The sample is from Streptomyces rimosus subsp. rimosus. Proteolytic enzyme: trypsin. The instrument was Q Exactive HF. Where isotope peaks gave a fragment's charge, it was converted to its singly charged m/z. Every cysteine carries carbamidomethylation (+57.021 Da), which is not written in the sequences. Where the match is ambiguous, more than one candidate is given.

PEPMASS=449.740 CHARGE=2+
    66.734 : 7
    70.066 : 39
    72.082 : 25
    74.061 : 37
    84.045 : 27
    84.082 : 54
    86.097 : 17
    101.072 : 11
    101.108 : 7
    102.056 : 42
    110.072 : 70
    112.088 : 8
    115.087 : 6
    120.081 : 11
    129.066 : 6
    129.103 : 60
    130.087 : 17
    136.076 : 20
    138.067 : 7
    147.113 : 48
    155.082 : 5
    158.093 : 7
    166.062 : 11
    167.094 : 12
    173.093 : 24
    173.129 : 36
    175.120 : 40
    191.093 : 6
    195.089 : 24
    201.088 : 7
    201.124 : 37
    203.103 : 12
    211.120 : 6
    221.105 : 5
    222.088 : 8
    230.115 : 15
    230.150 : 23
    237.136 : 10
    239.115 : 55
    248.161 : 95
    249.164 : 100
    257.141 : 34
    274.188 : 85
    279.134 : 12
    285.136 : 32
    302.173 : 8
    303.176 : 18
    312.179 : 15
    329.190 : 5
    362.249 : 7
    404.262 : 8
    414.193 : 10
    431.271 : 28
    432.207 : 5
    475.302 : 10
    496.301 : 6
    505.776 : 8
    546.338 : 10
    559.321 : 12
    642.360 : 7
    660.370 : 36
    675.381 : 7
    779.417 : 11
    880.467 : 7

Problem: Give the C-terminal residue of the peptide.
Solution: R (arginine).

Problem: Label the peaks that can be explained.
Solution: 175.120: y1 +R, 274.188: y2 +V, 559.321: y5 +LGD, 660.370: y6 +T, 239.115: b2 +TH, 158.093: y1-NH3, 642.360: y6-H2O, 779.417: y7-H2O, 221.105: b2-H2O, 74.061: a1, 211.120: a2, 72.082: imm. V, 86.097: imm. L/I, 110.072: imm. H, 112.088: imm. R-NH3

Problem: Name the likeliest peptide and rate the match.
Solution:
#1 THTLGDVR: 98%

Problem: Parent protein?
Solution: Lysine--tRNA ligase (lysX1, A0ABY3YUJ0), residues 643 to 650.

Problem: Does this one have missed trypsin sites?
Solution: No site was missed.

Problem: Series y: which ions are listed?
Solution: y1, y2, y5 and y6.